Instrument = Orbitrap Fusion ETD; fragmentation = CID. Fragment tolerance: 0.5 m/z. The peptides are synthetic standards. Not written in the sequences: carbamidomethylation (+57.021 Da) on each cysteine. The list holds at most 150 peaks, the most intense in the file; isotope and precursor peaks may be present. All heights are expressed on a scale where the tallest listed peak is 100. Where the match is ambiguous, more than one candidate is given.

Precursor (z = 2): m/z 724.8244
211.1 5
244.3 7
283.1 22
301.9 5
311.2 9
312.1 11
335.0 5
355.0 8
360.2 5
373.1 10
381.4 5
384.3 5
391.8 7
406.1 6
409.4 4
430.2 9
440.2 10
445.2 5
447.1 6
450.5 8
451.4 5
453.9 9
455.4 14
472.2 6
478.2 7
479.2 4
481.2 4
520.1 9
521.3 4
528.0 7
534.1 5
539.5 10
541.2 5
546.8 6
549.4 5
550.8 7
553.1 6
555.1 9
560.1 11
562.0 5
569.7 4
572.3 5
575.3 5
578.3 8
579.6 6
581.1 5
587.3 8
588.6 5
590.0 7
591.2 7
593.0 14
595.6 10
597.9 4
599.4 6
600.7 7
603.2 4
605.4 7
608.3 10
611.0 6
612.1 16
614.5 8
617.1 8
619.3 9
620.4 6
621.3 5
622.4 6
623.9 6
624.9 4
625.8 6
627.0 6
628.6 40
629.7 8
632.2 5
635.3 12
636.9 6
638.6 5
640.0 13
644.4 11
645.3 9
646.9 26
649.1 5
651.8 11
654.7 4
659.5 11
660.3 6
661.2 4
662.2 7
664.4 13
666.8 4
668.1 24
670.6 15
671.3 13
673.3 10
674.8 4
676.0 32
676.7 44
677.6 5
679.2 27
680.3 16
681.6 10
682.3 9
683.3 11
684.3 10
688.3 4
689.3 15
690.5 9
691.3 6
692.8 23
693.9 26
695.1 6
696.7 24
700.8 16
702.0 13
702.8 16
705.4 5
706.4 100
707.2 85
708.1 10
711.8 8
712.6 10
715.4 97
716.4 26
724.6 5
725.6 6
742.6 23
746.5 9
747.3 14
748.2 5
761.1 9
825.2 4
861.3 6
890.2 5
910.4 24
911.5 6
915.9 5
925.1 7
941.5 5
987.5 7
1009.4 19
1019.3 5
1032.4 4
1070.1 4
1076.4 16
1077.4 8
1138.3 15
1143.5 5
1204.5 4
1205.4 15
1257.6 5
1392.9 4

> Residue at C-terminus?
It is lysine (K).

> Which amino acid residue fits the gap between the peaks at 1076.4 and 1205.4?
Observed difference: 129.0. Matching residue: glutamate (E). Residue mass: 129.0.

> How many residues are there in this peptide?
A total of 11 residues.

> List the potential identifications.
FYEVYCDVEPK (very high)

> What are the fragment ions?
715.4 precursor-H2O++, 910.4 y7+, 283.1 a2+, 1009.4 y8+, 1076.4 b8+, 1138.3 y9+, 1205.4 b9+, 747.3 y6+, 440.2 b3+, 373.1 y3+, 311.2 b2+, 587.3 y5+, 1077.4 b8+ iso1, 244.3 y2+, 911.5 y7+ iso1, 472.2 y4+, 748.2 y6+ iso1

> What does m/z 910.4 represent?
m/z 910.4 is due to y7+, that is, the last 7 residues (YCDVEPK), charge 1+.

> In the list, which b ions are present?
b2, b3, b8 and b9.

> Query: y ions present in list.
y2, y3, y4, y5, y6, y7, y8 and y9.